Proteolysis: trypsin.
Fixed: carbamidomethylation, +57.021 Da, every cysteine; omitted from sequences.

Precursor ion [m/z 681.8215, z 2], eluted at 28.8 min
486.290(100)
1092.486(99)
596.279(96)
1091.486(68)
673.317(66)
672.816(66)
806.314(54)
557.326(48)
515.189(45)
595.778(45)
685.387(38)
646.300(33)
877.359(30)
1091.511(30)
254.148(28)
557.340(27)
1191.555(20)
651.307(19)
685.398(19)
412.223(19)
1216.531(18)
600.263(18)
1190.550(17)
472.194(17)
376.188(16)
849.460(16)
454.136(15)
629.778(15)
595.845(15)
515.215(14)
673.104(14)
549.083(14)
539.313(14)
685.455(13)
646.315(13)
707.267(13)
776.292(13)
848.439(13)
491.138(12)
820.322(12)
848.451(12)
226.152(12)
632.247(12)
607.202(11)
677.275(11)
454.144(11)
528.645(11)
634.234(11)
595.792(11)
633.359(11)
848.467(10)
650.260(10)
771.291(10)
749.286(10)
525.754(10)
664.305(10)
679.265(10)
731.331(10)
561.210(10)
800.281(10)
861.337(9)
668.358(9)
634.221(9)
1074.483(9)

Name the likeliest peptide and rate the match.
ATVY[Phospho]YQAPLEK - 0.99

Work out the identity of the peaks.
y4: 486.290
y5: 557.326
y6: 685.387
y7: 848.451
y8: 1091.486
y9: 1190.550
y9++: 595.778
y10++: 646.300
b4: 515.189
b6: 806.314
b7: 877.359
b10: 1216.531
y5-H2O: 539.313
y6-NH3: 668.358
b3-H2O: 254.148
prec-H2O++: 672.816
prec-NH3++: 673.317
y9 isotope: 1191.555

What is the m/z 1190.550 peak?
Ion: y9. m/z: 1190.550. Corresponds to the last 9 residues (VYYQAPLEK), charge 1+.